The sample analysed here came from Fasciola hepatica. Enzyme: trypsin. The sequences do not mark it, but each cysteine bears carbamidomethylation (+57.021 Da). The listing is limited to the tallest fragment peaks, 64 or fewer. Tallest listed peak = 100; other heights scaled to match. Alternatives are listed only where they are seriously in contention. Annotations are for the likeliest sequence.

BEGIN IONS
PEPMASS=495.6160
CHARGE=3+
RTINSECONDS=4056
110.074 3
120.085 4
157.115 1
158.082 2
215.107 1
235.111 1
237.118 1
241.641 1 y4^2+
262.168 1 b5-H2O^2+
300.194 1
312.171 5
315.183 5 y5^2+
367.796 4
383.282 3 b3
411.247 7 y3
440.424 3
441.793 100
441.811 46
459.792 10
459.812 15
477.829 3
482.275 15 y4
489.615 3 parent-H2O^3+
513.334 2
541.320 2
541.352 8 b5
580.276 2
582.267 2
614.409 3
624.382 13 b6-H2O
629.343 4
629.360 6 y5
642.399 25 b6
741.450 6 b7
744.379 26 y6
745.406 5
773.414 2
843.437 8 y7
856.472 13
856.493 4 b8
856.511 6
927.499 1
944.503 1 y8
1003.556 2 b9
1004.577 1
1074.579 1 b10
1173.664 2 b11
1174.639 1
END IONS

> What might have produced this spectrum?
RLLSATVDFAVHR
Confidence in the match: confident, 99%

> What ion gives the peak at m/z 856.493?
At m/z 856.493: b8, corresponding to the first 8 residues (RLLSATVD), charge 1+.